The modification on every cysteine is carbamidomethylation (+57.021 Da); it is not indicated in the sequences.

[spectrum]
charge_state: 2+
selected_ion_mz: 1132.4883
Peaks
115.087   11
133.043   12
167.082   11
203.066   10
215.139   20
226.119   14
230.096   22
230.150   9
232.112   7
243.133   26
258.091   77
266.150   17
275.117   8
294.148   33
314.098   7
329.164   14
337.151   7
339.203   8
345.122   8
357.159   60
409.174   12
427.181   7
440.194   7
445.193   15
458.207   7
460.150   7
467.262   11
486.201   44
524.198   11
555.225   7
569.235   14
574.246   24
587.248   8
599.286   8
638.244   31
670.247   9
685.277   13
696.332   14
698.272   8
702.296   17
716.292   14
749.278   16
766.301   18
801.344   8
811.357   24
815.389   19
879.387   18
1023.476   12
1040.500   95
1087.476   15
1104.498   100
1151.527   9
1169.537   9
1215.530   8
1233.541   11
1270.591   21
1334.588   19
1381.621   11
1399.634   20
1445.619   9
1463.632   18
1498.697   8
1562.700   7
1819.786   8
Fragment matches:
1104.50 → y9
1040.50 → y9-CH4SO
357.16 → int. PCV
486.20 → int. PCVE
294.15 → y2
638.24 → y5
243.13 → b2
574.25 → y5-CH4SO
1270.59 → y11-CH4SO
1399.63 → y12-CH4SO
215.14 → a2
1334.59 → y11
815.39 → y7-CH4SO
766.30 → y6
879.39 → y7
1463.63 → y12
749.28 → y6-NH3
445.19 → b4
1087.48 → y9-NH3
696.33 → int. PQLQND
716.29 → int. PCVETE
409.17 → y3
133.04 → immonium C(cam)
524.20 → y4
1233.54 → y10
467.26 → int. PQLQ
1445.62 → y12-H2O
1169.54 → y10-CH4SO
230.15 → y2-CH4SO
801.34 → b7
1819.79 → y15
1498.70 → y13-CH4SO
587.25 → int. PCVET
339.20 → int. PQL
1215.53 → y10-H2O
345.12 → int. SPC
427.18 → b4-H2O
1562.70 → y13
460.15 → int. DSPC
Putative peptide: LEDSPCVETEPQLQNDDM(+15.99)K (99%)
PTMs: oxidation on M18 | Calculated monoisotopic mass: 2262.9620 Da | Explained intensity: 70% | Measured neutral mass: 2262.962 Da

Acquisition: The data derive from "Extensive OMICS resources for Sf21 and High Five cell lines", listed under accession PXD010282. The study's record names Spodoptera frugiperda and Trichoplusia ni. Enzymatic digestion was performed using trypsin. Fragment m/z values are singly charged equivalents where a charge could be assigned, and as recorded otherwise.